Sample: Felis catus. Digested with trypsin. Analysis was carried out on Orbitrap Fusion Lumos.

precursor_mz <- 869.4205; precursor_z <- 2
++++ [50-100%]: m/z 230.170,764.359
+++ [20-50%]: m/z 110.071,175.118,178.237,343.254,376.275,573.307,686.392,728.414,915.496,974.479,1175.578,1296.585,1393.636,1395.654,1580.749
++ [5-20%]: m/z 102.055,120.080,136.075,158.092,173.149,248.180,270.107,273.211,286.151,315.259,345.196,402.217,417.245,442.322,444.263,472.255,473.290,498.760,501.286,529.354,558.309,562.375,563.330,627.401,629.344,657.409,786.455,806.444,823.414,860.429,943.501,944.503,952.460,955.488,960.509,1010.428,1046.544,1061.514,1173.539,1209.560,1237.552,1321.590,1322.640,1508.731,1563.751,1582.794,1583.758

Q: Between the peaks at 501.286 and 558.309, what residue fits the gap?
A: That is a gap of 57.023, so it matches glycine (G) (residue mass 57.021).

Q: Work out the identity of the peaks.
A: y1+ +R at 175.118; y3+ +LE at 417.245; y6+ +SME at 764.359; y8+ +MD at 1010.428; y11+ +GAV at 1237.552; y13+ +GV at 1393.636; b1+ +(tmt)-D at 345.196; b2+ +G at 402.217; b3+ +V at 501.286; b4+ +G at 558.309; b5+ +A at 629.344; b6+ +V at 728.414; b8+ +MD at 974.479; b9+ +S at 1061.514; b11+ +ME at 1321.590; y1-NH3+ at 158.092; y2-H2O+ at 286.151; a3+ at 473.290; imm E at 102.055; cleaved tag at 230.170

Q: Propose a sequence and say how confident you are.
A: (tmt)-DGVGAVMDSMELER
Reliability: secure